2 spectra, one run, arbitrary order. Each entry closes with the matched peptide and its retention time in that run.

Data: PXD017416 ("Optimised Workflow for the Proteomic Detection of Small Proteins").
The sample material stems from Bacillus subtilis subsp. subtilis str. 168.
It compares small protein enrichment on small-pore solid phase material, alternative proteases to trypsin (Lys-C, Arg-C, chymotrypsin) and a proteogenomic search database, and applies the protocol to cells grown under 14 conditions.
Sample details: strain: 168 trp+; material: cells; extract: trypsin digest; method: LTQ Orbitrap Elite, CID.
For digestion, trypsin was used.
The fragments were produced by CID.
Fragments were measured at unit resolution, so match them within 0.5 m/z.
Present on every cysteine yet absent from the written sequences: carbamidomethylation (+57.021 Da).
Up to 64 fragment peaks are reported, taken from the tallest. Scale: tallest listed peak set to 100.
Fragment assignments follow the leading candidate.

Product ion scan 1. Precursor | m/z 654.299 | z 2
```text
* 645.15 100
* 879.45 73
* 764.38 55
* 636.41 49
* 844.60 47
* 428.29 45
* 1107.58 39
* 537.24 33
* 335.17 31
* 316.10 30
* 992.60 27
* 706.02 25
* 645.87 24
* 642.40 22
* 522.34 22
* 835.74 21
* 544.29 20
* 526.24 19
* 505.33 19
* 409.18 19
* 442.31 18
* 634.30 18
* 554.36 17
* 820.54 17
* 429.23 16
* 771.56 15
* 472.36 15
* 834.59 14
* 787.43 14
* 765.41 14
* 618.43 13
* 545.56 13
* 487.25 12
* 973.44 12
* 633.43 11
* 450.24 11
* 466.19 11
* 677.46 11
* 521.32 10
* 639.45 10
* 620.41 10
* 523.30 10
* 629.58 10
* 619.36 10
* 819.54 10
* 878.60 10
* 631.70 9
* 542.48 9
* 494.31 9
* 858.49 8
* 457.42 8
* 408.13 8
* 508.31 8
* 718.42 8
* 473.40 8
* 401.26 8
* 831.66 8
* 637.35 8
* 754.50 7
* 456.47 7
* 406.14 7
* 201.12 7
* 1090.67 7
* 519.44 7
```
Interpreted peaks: 335.17 is y2, 450.24 is y3, 537.24 is y4, 764.38 is y6, 879.45 is y7, 992.60 is y8, 1107.58 is y9, 554.36 is y9^2+, 201.12 is b2, 316.10 is b3, 429.23 is b4, 544.29 is b5, 771.56 is b7, 858.49 is b8, 973.44 is b9, 634.30 is y5-NH3, 526.24 is b5-H2O, 639.45 is b6-H2O, 754.50 is b7-NH3, 401.26 is a4, 645.15 is p-H2O^2+, 765.41 is y6 13C
Leading candidate: SLDLDLNSDCR (confidence 0.99)
Recorded at 75.7 min

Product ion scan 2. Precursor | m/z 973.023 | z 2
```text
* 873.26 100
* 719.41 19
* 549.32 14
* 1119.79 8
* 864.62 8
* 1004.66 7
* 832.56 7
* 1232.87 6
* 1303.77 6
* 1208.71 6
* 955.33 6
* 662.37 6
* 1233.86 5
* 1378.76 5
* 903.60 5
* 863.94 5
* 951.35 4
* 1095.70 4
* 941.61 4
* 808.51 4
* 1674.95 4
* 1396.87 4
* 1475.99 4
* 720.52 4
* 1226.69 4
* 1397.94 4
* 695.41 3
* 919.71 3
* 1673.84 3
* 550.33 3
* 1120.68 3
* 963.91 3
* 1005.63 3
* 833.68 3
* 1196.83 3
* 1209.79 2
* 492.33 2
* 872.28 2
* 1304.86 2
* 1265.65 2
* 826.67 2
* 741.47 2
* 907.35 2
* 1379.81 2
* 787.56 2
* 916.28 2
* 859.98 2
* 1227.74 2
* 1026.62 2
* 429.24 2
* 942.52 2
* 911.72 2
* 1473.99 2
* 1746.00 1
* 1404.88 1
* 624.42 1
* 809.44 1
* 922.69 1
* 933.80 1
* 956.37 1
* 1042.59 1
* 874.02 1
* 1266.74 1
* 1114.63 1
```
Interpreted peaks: 492.33 is y4, 549.32 is y5, 662.37 is y6, 719.41 is y7, 832.56 is y8, 903.60 is y9, 1004.66 is y10, 1119.79 is y11, 1232.87 is y12, 1303.77 is y13, 873.26 is y18^2+, 826.67 is b9, 941.61 is b10, 1042.59 is b11, 1226.69 is b13, 1396.87 is b15, 1673.84 is b18, 624.42 is b7-H2O, 695.41 is b8-H2O, 808.51 is b9-H2O, 1095.70 is b12-H2O, 1208.71 is b13-H2O, 1378.76 is b15-H2O, 550.33 is y5 13C, 720.52 is y7 13C, 809.44 is b9-H2O 13C, 833.68 is y8 13C, 942.52 is b10 13C, 1005.63 is y10 13C, 1120.68 is y11 13C, 1209.79 is b13-H2O 13C, 1227.74 is b13 13C, 1233.86 is y12 13C, 1304.86 is y13 13C, 1379.81 is b15-H2O 13C, 1397.94 is b15 13C
Leading candidate: TVPSGSLALDTALGIGGYPR (confidence 0.99)
Recorded at 117.2 min